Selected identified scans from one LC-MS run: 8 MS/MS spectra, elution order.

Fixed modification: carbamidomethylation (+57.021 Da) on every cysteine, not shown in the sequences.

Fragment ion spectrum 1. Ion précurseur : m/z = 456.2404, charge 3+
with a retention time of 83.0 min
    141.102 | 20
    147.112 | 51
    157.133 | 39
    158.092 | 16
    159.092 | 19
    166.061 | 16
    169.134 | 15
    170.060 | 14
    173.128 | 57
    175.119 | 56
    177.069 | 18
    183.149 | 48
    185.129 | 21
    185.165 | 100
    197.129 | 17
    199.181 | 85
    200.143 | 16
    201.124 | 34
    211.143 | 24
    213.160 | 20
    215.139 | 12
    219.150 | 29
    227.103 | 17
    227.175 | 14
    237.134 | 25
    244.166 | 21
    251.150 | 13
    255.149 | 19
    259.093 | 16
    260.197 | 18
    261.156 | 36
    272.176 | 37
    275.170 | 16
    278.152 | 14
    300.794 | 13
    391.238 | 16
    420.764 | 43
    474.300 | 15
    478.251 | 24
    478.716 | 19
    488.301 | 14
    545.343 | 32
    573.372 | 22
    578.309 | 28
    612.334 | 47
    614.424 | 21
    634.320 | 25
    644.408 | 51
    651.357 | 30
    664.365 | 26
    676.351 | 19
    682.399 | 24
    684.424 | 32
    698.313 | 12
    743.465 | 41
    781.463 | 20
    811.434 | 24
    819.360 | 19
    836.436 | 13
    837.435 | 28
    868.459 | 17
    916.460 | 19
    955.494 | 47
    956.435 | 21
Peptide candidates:
1. LALLHEQWDGGK 90%
Mods: none | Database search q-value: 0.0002 | Taxon: Rattus norvegicus | Residues whose order the peaks leave open: L1-A2, E6-D9
Fragment ions:
| m/z | ion |
|---|---|
| 147.112 | y1 |
| 157.133 | a2 |
| 261.156 | y3 |
| 956.435 | y8 |
| 185.129 | b2 |
| 159.092 | imm(W) |
| 478.716 | y8²⁺ |
| 819.360 | y7 |
Likely interfering peptide: LIEEVHAVVTVR (3+), giving y1 175.119, b2 227.175, y4 474.300, y5 573.372, y6 644.408, y7 781.463

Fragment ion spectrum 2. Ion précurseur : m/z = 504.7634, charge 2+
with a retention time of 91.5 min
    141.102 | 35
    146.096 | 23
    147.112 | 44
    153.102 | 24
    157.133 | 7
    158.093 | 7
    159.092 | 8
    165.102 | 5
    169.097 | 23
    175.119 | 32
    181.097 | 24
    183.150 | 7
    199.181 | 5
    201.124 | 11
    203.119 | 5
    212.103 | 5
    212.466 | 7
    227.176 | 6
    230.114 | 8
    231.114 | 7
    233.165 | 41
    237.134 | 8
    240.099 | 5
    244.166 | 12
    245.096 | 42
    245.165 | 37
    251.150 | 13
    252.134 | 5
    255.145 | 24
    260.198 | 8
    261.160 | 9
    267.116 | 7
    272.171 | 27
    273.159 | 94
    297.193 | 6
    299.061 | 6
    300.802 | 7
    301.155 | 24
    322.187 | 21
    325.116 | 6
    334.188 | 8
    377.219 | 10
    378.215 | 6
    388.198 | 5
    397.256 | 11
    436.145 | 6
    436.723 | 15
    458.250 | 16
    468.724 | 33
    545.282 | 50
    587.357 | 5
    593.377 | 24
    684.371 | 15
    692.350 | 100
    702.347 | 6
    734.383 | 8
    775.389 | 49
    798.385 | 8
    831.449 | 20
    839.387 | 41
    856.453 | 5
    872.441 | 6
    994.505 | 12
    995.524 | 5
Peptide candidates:
1. LPTIM[+15.9949]DFR 90%
Mods: oxidation on M5 | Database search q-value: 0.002 | Taxon: Rattus norvegicus | Residues whose order the peaks leave open: L1-P2, T3-D6
Fragment ions:
| m/z | ion |
|---|---|
| 175.119 | y1 |
| 322.187 | y2 |
| 798.385 | y6 |
| 734.383 | y6-CH4SO |
| 183.150 | a2 |
| 158.093 | y1-NH3 |
Likely interfering peptide: APM[+15.9949]FSWPR (2+), giving b2 169.097, y2 272.171, y3 458.250, y4 545.282, y5 692.350, y6 839.387

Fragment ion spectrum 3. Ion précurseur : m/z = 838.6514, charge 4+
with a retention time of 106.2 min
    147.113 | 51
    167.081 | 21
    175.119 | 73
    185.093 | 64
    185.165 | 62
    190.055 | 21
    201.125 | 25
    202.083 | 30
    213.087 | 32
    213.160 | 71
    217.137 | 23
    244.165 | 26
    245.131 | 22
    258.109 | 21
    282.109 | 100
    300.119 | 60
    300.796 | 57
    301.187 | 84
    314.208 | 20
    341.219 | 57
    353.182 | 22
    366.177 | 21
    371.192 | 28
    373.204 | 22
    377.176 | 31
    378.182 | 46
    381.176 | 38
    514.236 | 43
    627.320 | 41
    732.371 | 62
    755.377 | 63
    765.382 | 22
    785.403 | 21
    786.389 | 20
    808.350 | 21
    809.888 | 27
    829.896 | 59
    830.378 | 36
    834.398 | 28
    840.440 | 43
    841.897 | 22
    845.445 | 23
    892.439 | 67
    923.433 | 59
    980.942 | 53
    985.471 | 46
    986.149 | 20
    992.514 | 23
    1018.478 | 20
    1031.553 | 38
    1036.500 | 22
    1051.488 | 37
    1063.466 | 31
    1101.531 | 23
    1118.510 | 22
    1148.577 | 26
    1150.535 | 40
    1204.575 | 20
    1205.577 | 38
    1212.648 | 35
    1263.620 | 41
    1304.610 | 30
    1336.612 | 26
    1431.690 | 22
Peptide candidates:
1. DPSVGEHTVEVLKDYGFSQEEIHQLHSDR 99%
Mods: none | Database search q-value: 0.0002 | Taxon: Rattus norvegicus | Residues whose order the peaks leave open: D1-P2, V4-V11, G16-I22, S27-D28
Fragment ions:
| m/z | ion |
|---|---|
| 282.109 | b3-H2O |
| 175.119 | y1 |
| 892.439 | y7 |
| 185.093 | a2 |
| 755.377 | y6 |
| 300.119 | b3 |
| 923.433 | y15²⁺ |
| 980.942 | y16²⁺ |
| 514.236 | y4 |
| 627.320 | y5 |
| 1263.620 | b12 |
| 1150.535 | b11 |
| 381.176 | b4-H2O |
| 213.087 | b2 |
| 377.176 | y3 |
| 834.398 | parent-NH3⁴⁺ |
| 1101.531 | y18²⁺ |
| 841.897 | y14²⁺ |

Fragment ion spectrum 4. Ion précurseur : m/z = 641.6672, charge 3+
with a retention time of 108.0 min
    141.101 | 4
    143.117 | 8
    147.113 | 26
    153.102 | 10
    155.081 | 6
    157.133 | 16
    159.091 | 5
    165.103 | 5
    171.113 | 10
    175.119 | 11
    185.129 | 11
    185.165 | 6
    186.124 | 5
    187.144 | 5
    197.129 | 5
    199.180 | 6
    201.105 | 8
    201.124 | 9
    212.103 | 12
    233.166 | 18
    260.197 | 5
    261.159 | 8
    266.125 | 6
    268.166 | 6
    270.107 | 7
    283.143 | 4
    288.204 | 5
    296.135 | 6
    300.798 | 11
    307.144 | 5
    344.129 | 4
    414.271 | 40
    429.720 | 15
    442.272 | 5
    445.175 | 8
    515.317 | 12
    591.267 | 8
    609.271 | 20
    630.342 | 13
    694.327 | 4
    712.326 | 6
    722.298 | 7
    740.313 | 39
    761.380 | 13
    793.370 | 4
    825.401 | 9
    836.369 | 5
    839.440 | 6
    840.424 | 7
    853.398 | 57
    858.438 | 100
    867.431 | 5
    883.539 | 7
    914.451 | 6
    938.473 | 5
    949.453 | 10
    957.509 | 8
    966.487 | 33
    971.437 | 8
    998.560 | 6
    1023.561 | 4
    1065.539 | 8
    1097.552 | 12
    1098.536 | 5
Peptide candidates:
1. HQQQSMLLVPMDTPGIK 99%
Mods: none | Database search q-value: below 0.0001 | Taxon: Rattus norvegicus | Residues whose order the peaks leave open: H1-Q2, Q3-S5, P14-G15
Fragment ions:
| m/z | ion |
|---|---|
| 858.438 | y8 |
| 853.398 | b7 |
| 414.271 | y4 |
| 740.313 | b6 |
| 966.487 | b8 |
| 147.113 | y1 |
| 609.271 | b5 |
| 429.720 | y8²⁺ |
| 630.342 | y6 |
| 761.380 | y7 |
| 515.317 | y5 |
| 171.113 | internal GI |
| 949.453 | b8-NH3 |
| 825.401 | a7 |
| 591.267 | b5-H2O |
| 1065.539 | b9 |
| 957.509 | y9 |
| 445.175 | internal PMDT |
| 143.117 | internal GI-CO |
| 722.298 | b6-H2O |
| 840.424 | y8-H2O |
| 296.135 | b5-H2O²⁺ |
| 268.166 | internal PGI |
| 266.125 | b2 |
| 155.081 | internal PG |
| 836.369 | b7-NH3 |
| 197.129 | internal VP |
| 260.197 | y2 |
| 344.129 | internal PMD |

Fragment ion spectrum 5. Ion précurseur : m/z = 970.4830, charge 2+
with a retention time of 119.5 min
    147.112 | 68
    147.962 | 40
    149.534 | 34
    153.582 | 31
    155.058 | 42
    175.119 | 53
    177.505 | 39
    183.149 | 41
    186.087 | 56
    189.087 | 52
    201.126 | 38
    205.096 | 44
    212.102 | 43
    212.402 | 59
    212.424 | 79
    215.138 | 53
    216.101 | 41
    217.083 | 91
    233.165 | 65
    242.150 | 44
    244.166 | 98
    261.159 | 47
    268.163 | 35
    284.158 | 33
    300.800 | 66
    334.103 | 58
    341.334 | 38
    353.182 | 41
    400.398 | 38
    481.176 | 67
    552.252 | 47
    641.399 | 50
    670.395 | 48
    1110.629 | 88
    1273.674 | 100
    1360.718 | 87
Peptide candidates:
1. FGEM[+15.9949]VSYQQLAALAGNPK 90%
Mods: oxidation on M4 | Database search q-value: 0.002 | Taxon: Rattus norvegicus | Residues whose order the peaks leave open: F1-G2, E3-M4, Q8-A11, A12-N16
Fragment ions:
| m/z | ion |
|---|---|
| 1273.674 | y12 |
| 244.166 | y2 |
| 1110.629 | y11 |
| 1360.718 | y13 |
| 147.112 | y1 |
| 481.176 | b4 |
| 670.395 | y7 |
| 205.096 | b2 |
| 242.150 | internal LAG |

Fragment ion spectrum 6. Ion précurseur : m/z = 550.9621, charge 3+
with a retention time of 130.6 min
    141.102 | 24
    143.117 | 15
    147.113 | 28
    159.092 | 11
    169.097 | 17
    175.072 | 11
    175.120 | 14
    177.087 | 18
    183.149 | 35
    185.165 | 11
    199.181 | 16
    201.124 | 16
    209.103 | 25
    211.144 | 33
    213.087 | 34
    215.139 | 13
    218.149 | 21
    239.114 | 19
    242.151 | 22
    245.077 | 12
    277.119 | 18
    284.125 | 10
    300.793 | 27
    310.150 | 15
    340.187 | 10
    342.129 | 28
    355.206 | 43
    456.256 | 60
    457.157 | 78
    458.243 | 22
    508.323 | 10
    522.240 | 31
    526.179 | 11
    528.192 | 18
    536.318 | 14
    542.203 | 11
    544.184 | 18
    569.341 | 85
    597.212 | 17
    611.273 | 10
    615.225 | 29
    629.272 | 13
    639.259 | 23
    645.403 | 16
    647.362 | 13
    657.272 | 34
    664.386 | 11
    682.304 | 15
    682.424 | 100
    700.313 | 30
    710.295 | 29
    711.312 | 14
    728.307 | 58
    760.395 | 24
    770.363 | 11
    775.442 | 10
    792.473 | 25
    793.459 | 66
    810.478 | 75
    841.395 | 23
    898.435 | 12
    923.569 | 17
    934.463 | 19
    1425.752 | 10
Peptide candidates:
1. APDEDSLIQLLTHAK 95%
Mods: none | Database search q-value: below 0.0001 | Taxon: Rattus norvegicus | Residues whose order the peaks leave open: A1-P2, E4-D5
Fragment ions:
| m/z | ion |
|---|---|
| 682.424 | y6 |
| 569.341 | y5 |
| 457.157 | internal PDED |
| 810.478 | y7 |
| 793.459 | y7-NH3 |
| 456.256 | y4 |
| 728.307 | b7 |
| 355.206 | y3 |
| 213.087 | internal PD |
| 657.272 | internal PDEDSL |
| 700.313 | a7 |
| 710.295 | b7-H2O |
| 615.225 | b6 |
| 147.113 | y1 |
| 342.129 | internal PDE |
| 209.103 | internal HA |
| 792.473 | y7-H2O |
| 141.102 | a2 |
| 841.395 | b8 |
| 242.151 | internal IQ |
| 218.149 | y2 |
| 239.114 | internal TH |
| 544.184 | internal PDEDS |
| 528.192 | b5 |
| 169.097 | b2 |
| 597.212 | b6-H2O |
| 923.569 | y8 |
| 201.124 | y2-NH3 |
| 310.150 | internal THA |
| 215.139 | internal LT |
| 245.077 | internal DE |
| 284.125 | b3 |

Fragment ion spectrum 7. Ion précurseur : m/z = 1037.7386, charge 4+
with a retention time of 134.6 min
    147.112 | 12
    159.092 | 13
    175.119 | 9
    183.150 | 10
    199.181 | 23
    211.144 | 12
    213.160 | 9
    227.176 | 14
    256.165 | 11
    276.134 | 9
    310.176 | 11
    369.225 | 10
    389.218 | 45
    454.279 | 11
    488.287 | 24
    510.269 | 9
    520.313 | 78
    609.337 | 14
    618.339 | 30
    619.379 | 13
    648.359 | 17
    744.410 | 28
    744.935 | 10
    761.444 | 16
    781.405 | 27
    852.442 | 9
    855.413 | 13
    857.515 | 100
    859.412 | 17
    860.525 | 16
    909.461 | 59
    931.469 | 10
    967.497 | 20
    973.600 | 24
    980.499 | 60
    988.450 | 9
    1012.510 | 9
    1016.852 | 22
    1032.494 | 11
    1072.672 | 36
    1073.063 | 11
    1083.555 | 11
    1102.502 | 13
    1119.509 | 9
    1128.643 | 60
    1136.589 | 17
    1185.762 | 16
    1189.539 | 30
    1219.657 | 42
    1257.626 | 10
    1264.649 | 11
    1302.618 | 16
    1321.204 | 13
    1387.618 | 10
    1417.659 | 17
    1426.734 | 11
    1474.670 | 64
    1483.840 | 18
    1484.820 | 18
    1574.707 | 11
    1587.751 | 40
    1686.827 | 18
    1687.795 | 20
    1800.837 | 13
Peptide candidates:
1. AALAQATDCEVEQWNSDDPIPSKDLEQGVAGAYGLLCR 90%
Mods: only the fixed ones | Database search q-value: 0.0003 | Taxon: Rattus norvegicus | Residues whose order the peaks leave open: A1-L3, A4-Q13, W14-I20, P21-E26, G28-V29, G34-C37
Fragment ions:
| m/z | ion |
|---|---|
| 980.499 | y9 |
| 909.461 | y8 |
| 618.339 | y5 |
| 781.405 | y6 |
| 967.497 | y18²⁺ |
| 1136.589 | y11 |
| 609.337 | b7-H2O |
| 159.092 | imm(W) |
| 1264.649 | y12 |
| 256.165 | b3 |
| 1387.618 | b13 |
| 852.442 | y7 |
| 175.119 | y1 |

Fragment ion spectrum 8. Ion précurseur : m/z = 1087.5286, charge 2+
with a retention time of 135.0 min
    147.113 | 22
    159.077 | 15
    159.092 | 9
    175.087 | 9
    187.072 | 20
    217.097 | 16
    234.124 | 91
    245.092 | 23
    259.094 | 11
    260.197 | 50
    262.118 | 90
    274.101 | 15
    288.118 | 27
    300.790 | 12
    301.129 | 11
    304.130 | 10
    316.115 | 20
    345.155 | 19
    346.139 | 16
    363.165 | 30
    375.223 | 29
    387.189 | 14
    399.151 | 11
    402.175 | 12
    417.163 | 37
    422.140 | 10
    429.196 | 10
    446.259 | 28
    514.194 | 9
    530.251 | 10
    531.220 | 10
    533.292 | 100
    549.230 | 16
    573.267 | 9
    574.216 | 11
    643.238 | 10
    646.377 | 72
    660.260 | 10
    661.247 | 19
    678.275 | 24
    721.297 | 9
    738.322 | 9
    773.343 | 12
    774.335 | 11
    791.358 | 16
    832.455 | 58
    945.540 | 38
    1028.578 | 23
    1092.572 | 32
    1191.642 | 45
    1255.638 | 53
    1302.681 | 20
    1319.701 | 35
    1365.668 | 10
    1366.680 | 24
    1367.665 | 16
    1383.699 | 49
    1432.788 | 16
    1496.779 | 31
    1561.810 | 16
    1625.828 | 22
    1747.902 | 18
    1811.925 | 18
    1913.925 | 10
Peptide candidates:
1. NFTGEEIQYM[+15.9949]LWLSADLK 99%
Mods: oxidation on M10 | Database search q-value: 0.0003 | Taxon: Rattus norvegicus | Residues whose order the peaks leave open: N1-F2, G4-E5
Fragment ions:
| m/z | ion |
|---|---|
| 533.292 | y5 |
| 234.124 | a2 |
| 262.118 | b2 |
| 646.377 | y6 |
| 832.455 | y7 |
| 1255.638 | y10 |
| 260.197 | y2 |
| 1383.699 | y11 |
| 1191.642 | y10-CH4SO |
| 945.540 | y8 |
| 417.163 | internal TGEE |
| 1319.701 | y11-CH4SO |
| 1092.572 | y9 |
| 1496.779 | y12 |
| 363.165 | b3 |
| 375.223 | y3 |
| 446.259 | y4 |
| 288.118 | internal TGE |
| 1366.680 | y11-NH3 |
| 678.275 | b6 |
| 245.092 | b2-NH3 |
| 1028.578 | y9-CH4SO |
| 1625.828 | y13 |
| 147.113 | y1 |
| 187.072 | internal GE |
| 316.115 | internal GEE |
| 661.247 | b6-NH3 |
| 345.155 | b3-H2O |
| 1432.788 | y12-CH4SO |
| 791.358 | b7 |
| 346.139 | b3-NH3 |
| 549.230 | b5 |
| 159.077 | internal TG |
| 274.101 | internal SAD |
| 387.189 | internal LSAD |
| 773.343 | b7-H2O |
| 402.175 | b4-H2O |
| 259.094 | internal EE |
| 774.335 | b7-NH3 |
| 531.220 | b5-H2O |
| 429.196 | internal GEEI |
| 660.260 | b6-H2O |
| 159.092 | imm(W) |

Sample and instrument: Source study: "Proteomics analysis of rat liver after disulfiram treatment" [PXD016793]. The sample analysed here came from Rattus norvegicus. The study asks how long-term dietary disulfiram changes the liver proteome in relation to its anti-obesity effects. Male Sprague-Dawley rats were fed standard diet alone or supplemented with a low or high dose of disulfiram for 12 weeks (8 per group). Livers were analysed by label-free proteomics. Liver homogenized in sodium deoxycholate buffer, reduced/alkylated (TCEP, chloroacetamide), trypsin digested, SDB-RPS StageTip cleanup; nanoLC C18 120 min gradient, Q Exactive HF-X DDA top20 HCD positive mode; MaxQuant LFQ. The enzyme used for digestion was trypsin. Fragmentation type: HCD.